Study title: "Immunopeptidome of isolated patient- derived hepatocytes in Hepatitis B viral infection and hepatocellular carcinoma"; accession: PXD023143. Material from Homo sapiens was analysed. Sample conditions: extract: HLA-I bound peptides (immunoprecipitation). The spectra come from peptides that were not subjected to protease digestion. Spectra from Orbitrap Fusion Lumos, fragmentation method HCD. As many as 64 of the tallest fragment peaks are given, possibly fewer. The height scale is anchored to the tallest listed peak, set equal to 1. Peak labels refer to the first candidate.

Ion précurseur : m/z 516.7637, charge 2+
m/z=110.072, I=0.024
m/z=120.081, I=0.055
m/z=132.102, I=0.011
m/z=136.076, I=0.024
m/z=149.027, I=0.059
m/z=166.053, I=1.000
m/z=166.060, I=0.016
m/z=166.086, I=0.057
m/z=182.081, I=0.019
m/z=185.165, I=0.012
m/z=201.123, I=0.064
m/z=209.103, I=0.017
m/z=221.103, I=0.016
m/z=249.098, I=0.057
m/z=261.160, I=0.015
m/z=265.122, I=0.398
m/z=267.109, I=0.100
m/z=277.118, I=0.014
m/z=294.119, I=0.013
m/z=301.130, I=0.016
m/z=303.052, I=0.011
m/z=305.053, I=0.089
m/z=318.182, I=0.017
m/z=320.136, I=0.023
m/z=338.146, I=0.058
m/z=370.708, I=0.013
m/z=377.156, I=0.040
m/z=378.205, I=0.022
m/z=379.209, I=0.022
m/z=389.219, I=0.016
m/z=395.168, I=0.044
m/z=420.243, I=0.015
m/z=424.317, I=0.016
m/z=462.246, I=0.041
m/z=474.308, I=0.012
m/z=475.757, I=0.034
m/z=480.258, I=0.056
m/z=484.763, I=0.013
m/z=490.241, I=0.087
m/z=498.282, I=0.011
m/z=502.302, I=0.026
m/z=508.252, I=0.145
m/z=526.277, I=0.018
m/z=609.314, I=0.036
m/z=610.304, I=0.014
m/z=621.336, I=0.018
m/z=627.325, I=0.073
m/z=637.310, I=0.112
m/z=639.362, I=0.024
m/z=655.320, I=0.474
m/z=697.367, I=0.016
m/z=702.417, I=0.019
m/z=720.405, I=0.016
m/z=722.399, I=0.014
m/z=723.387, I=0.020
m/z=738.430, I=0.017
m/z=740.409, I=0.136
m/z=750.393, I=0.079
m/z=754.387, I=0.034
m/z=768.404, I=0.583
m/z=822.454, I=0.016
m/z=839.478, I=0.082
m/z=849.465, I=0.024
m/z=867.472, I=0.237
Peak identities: 166.05 = y1 +M(+15.99), 265.12 = y2 +V, 378.21 = y3 +L, 267.11 = b2 +EH, 338.15 = b3 +A, 395.17 = b4 +G, 508.25 = b5 +L, 655.32 = b6 +F, 768.40 = b7 +L, 867.47 = b8 +V, 201.12 = y2-CH4SO, 702.42 = y7-CH4SO, 249.10 = b2-H2O, 320.14 = b3-H2O, 377.16 = b4-H2O, 490.24 = b5-H2O, 637.31 = b6-H2O, 750.39 = b7-H2O, 849.47 = b8-H2O, 480.26 = a5, 627.33 = a6, 740.41 = a7, 839.48 = a8, 484.76 = parent-CH4SO++, 209.10 = int. HA, 261.16 = int. LF, 318.18 = int. GLF, 379.21 = int. HAGL, 389.22 = int. AGLF, 110.07 = imm(H), 120.08 = imm(F)
Assignment: EHAGLFLVM(+15.99)
Match confidence: high
Chemical formula: C47H73N11O13S | Theoretical neutral mass: 1031.5110 Da | Bonds covered: 7 of 8